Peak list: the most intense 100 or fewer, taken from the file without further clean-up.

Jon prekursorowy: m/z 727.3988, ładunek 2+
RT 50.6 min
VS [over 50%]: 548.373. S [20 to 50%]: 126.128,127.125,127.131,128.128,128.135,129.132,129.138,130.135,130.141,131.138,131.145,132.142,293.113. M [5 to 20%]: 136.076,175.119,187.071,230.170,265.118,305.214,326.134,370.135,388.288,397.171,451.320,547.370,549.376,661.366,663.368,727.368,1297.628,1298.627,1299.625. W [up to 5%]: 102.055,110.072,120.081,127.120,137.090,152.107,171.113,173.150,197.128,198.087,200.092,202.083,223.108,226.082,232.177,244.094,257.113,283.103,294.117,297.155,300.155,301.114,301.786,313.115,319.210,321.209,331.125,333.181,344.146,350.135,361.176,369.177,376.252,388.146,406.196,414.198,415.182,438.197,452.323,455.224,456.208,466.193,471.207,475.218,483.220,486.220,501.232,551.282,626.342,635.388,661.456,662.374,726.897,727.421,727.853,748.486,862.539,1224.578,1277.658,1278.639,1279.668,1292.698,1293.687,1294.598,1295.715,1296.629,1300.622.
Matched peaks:
mz,ion
451.320,y1
548.373,y2
661.456,y3
748.486,y4
862.539,y5
293.113,b2
406.196,b3
265.118,a2
171.113,IG internal
187.071,GE internal
202.083,NS internal
226.082,EN-H2O internal
244.094,EN internal
283.103,GEN-H2O internal
300.155,EIG internal
301.114,GEN internal
313.115,ENS-H2O internal
331.125,ENS internal
388.146,GENS internal
414.198,IGEN internal
102.055,immonium E
136.076,immonium Y
305.214,intact tag
126.128,tag reporter
127.120,tag reporter
127.125,tag reporter
127.131,tag reporter
128.128,tag reporter
128.135,tag reporter
129.132,tag reporter
129.138,tag reporter
130.135,tag reporter
130.141,tag reporter
131.138,tag reporter
131.145,tag reporter
132.142,tag reporter
294.117,b2 iso1
452.323,y1 iso1
549.376,y2 iso1
Potential peptides:
1. YEIGENSIPK[TMTpro] (prob. 99%)
Chemical formula: C59[13C]7H105N13[15N]2O21; Calculated monoisotopic mass: 1452.7785 Da; Bonds covered: 7 of 9; Order not shown by the fragments: Y1-E2, G4-E5

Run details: Sample from Arabidopsis thaliana. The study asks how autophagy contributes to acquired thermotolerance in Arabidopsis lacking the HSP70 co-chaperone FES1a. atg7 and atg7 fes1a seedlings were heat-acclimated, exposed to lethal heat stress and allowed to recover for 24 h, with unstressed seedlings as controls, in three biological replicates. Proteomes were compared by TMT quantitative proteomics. The sample: material: seedlings; medium: MS solid medium. enzyme=trypsin. The spectra come from Q Exactive HF, and fragmentation was by HCD.